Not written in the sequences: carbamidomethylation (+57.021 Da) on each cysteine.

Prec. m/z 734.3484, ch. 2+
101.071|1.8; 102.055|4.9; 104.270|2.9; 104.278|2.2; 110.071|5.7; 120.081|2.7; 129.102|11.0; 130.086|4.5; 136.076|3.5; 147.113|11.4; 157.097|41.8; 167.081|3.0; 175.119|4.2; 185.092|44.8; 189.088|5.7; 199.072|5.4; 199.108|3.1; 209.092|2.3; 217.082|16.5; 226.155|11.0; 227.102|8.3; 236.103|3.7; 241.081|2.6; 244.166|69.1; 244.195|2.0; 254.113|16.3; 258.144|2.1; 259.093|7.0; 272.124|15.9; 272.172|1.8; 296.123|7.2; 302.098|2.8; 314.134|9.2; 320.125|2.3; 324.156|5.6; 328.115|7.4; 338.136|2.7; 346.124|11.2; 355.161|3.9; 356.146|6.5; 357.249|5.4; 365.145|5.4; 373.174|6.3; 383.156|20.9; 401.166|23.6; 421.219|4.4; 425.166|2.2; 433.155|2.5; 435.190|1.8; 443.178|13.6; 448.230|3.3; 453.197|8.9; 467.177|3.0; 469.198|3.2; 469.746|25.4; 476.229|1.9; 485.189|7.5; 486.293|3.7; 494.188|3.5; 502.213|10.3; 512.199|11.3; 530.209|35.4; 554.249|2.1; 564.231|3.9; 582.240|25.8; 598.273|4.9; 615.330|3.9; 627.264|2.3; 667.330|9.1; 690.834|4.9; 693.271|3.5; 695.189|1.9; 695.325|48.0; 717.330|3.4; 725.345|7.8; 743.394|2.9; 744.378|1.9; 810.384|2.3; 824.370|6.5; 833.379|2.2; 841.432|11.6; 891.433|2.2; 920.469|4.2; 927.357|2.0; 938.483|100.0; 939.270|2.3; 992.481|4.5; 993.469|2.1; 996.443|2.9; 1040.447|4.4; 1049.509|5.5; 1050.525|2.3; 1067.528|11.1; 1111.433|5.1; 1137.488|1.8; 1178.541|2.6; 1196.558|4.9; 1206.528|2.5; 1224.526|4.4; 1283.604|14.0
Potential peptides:
- SPSEEPPEEEIPK (99%)
Calculated mass: 1466.6777 Da
Mass error: +3.1 ppm
Bonds covered: 12 of 12
Neutral mass: 1466.682 Da
Residues whose order the peaks leave open: none
What each peak is:
- E immonium, 102.055
- y1-H2O, 129.102
- y1-NH3, 130.086
- y1, 147.113
- a2, 157.097
- b2-H2O, 167.081
- b2, 185.092
- internal SE-CO, 189.088
- internal SE-H2O, 199.072
- internal EP-CO, 199.108
- internal EP-H2O, 209.092
- internal SE, 217.082
- y2-H2O, 226.155
- internal EP, 227.102
- internal EE-H2O, 241.081
- y2, 244.166
- b3-H2O, 254.113
- internal EE, 259.093
- b3, 272.124
- internal PSE-H2O, 296.123
- internal PSE, 314.134
- internal EPP, 324.156
- internal SEE-H2O, 328.115
- internal EEP-H2O, 338.136
- internal SEE, 346.124
- internal EEP, 356.146
- y3, 357.249
- a4, 373.174
- b4-H2O, 383.156
- b4, 401.166
- y7++, 421.219
- internal PSEE, 443.178
- internal EEPP, 453.197
- y8++, 469.746
- internal PEEE, 485.189
- y4, 486.293
- a5, 502.213
- b5-H2O, 512.199
- b5, 530.209
- internal PPEEE, 582.240
- internal PEEEI, 598.273
- y5, 615.330
- b6, 627.264
- y12++, 690.834
- internal PPEEEI, 695.325
- prec-H2O++, 725.345
- y6, 744.378
- y7, 841.432
- y8-H2O, 920.469
- y8, 938.483
- y9-H2O, 1049.509
- y9, 1067.528
- b10, 1111.433
- y10, 1196.558
- b11, 1224.526
- y11, 1283.604

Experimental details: Species in the dataset: Homo sapiens and Mus musculus. Protease: trypsin. Fragmentation by HCD; spectra measured on Q Exactive.